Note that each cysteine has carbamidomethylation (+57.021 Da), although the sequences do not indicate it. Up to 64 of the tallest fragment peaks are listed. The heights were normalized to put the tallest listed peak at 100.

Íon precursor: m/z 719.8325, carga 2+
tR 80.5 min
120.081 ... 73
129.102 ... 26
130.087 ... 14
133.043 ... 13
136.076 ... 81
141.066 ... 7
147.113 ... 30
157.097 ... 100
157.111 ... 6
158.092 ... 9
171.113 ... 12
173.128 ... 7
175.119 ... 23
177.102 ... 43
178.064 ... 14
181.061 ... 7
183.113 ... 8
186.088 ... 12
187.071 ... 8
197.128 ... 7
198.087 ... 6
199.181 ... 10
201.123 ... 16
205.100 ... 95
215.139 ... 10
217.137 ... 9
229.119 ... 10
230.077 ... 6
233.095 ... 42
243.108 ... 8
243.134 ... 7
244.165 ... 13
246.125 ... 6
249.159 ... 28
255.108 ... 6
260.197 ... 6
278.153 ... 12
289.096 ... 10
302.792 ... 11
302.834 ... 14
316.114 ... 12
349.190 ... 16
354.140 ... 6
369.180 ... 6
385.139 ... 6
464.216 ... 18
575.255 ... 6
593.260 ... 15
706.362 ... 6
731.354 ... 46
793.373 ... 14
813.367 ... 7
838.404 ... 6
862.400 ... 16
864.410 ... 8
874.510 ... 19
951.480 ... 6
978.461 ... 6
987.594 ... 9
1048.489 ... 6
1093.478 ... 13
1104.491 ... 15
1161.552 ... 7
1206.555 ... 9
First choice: TMLDNASIEDAMK
Match confidence: 99%
Not ruled out: n/a
Mods: none | Chemical formula: C58H99N15O23S2 | Explained intensity: 31% | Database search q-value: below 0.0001 | Neutral mass: 1437.650 Da | Order taken from the database: T1-M2, S7-I8
Peak labels: 147.113 [y1], 278.153 [y2], 349.190 [y3], 464.216 [y4], 593.260 [y5], 793.373 [y7], 864.410 [y8], 978.461 [y9], 1093.478 [y10], 1206.555 [y11], 233.095 [b2], 575.255 [b5], 129.102 [y1-H2O], 130.087 [y1-NH3], 205.100 [a2], 316.114 [int EDA]

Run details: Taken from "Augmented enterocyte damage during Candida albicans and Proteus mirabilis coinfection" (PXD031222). Species in the dataset: Candida albicans and Proteus mirabilis HI4320. Experimental condition: strain: HI4320; medium: KBM cell culture medium; treatment: none (unconditioned medium); time: 5 h. Digestion enzyme: trypsin. MS used: Q Exactive HF.